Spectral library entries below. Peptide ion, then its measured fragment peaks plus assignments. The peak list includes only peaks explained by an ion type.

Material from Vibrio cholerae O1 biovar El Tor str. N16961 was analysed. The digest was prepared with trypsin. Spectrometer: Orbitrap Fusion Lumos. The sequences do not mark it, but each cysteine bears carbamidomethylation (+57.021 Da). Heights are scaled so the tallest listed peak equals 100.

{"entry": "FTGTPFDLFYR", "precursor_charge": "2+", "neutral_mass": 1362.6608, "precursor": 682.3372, "m_z": [120.081, 136.076, 159.076, 175.120, 221.129, 231.115, 249.124, 288.134, 360.157, 479.246, 485.253, 598.336, 713.367, 860.436, 957.484, 1058.533, 1097.539, 1115.555, 1216.594], "h": [84, 44, 7, 16, 32, 8, 23, 15, 6, 13, 6, 20, 15, 18, 100, 5, 7, 39, 6], "assignment": ["F immonium", "Y immonium", "int. TG", "y1", "a2", "b2-H2O", "b2", "b3-H2O", "int. PFD", "y7(2+)", "y3", "y4", "y5", "y6", "y7", "y8", "y9-H2O", "y9", "y10"]}
Match probability: 0.99

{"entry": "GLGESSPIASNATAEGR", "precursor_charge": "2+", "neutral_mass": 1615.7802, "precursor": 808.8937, "m_z": [143.118, 159.077, 171.113, 175.119, 183.149, 187.071, 199.071, 211.145, 217.082, 228.135, 232.141, 256.093, 274.103, 282.145, 282.182, 300.155, 329.183, 339.168, 357.177, 361.184, 416.215, 426.198, 432.221, 444.210, 503.247, 513.229, 531.240, 533.268, 543.781, 604.305, 718.349, 805.380, 858.410, 859.393, 876.418, 989.500, 1068.546, 1069.530, 1086.555, 1155.570, 1173.587, 1242.609, 1243.596, 1260.619, 1389.659, 1446.681], "h": [10, 2, 7, 3, 8, 15, 1, 3, 2, 9, 10, 3, 6, 2, 2, 2, 4, 2, 3, 3, 2, 3, 5, 2, 3, 5, 2, 6, 9, 6, 8, 26, 2, 2, 40, 10, 3, 5, 100, 2, 23, 2, 2, 26, 1, 4], "assignment": ["a2", "int. AS", "b2", "y1", "int. PI-CO", "int. GE", "int. ES-H2O", "int. PI", "int. ES", "b3", "y2", "int. GES-H2O", "int. GES", "int. LGE-H2O", "int. PIA", "int. LGE", "a4", "b4-H2O", "b4", "y3", "a5", "b5-H2O", "y4", "b5", "a6", "b6-H2O", "b6", "y5", "y11(2+)", "y6", "y7", "y8", "y9-H2O", "y9-NH3", "y9", "y10", "y11-H2O", "y11-NH3", "y11", "y12-H2O", "y12", "y13-H2O", "y13-NH3", "y13", "y14", "y15"]}
Match probability: 0.99

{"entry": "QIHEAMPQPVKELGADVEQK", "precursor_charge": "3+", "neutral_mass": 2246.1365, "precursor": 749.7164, "m_z": [101.071, 110.072, 129.103, 130.087, 147.113, 169.134, 197.129, 214.155, 224.141, 226.119, 257.161, 258.144, 267.109, 275.172, 325.223, 338.145, 357.176, 361.199, 362.182, 379.211, 386.205, 404.209, 469.186, 491.227, 503.284, 508.251, 558.798, 561.276, 562.263, 579.290, 618.306, 656.862, 692.318, 693.306, 710.328, 743.716, 744.049, 746.368, 769.414, 859.451, 917.424, 918.420, 934.990, 935.451, 970.479, 988.496, 1003.490, 1116.590, 1312.716], "h": [23, 43, 100, 27, 41, 42, 40, 50, 18, 68, 37, 47, 22, 38, 20, 19, 17, 17, 36, 25, 24, 22, 31, 36, 44, 18, 23, 23, 76, 31, 17, 31, 43, 68, 73, 17, 26, 68, 28, 55, 31, 43, 17, 38, 25, 67, 16, 65, 51], "assignment": ["a1", "H immonium", "y1-H2O", "y1-NH3", "y1", "int. PV-CO", "int. PV", "a2", "b2-H2O", "int. PQ", "y2-H2O", "y2-NH3", "int. HE", "y2", "int. PVK", "int. HEA", "int. VEQ", "b3-H2O", "b3-NH3", "b3", "y3-H2O", "y3", "int. HEAM", "b4-NH3", "y4", "b4", "y10(2+)", "b5-H2O", "b5-NH3", "b5", "y5", "y12(2+)", "b6-H2O", "b6-NH3", "b6", "precursor-H2O(3+)", "precursor-NH3(3+)", "y7", "y14(2+)", "y8", "b8-H2O", "b8-NH3", "y17(2+)", "b8", "y9-H2O", "y9", "y18(2+)", "y10", "y12"]}
Match probability: 0.99

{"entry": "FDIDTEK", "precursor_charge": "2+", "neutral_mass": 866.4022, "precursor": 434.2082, "m_z": [102.055, 120.081, 129.102, 130.087, 147.113, 201.123, 229.117, 235.108, 258.145, 263.103, 276.156, 344.146, 377.203, 474.220, 492.230, 605.315, 702.328, 720.339], "h": [4, 100, 20, 10, 17, 7, 6, 16, 7, 11, 6, 3, 16, 3, 17, 24, 4, 31], "assignment": ["E immonium", "F immonium", "y1-H2O", "y1-NH3", "y1", "int. DI-CO", "int. DI", "a2", "y2-H2O", "b2", "y2", "int. DID", "y3", "y4-H2O", "y4", "y5", "y6-H2O", "y6"]}
Match probability: 0.99